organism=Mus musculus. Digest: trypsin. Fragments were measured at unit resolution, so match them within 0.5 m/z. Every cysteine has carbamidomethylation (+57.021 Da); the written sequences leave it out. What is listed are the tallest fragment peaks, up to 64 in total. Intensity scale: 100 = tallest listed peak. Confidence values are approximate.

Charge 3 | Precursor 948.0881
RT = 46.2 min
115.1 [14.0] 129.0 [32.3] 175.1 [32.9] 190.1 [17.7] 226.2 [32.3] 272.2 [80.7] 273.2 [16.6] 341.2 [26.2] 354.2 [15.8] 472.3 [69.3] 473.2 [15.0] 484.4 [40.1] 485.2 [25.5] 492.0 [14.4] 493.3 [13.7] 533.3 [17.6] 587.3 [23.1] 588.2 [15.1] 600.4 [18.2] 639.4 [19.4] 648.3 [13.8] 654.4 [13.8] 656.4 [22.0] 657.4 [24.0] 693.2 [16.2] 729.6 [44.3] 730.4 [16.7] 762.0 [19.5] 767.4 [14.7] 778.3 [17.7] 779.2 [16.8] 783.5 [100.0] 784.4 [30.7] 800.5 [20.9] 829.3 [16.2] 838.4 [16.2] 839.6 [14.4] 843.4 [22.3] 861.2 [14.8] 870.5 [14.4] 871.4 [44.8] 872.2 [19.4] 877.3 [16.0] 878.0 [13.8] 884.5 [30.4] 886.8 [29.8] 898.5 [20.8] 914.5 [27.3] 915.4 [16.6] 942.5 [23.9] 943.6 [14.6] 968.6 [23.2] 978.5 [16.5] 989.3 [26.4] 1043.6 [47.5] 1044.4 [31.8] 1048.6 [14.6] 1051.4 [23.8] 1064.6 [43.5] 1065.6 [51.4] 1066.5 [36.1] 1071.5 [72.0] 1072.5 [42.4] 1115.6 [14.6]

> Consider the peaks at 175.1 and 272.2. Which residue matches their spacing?
Subtraction gives 97.1, which matches the residue mass of proline (P) (97.1).

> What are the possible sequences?
1) SRNLEEAAAEPGGGGGGGCGCDPVDSIPR (prob. 0.99)

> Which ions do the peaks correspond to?
175.1 -> y1 | 226.2 -> b2-H2O | 272.2 -> y2 | 341.2 -> b3-NH3 | 472.3 -> y4 | 473.2 -> y4 isotope | 587.3 -> y5 | 600.4 -> b5 | 783.5 -> y7 | 800.5 -> b7 or y17-H2O++ | 838.4 -> y18++ | 843.4 -> a8 | 871.4 -> b8 | 898.5 -> y8 | 914.5 -> a9 | 942.5 -> b9 | 943.6 -> b9 isotope | 1043.6 -> a10 | 1048.6 -> y23-H2O++ | 1071.5 -> b10 | 1072.5 -> b10 isotope | 1115.6 -> y10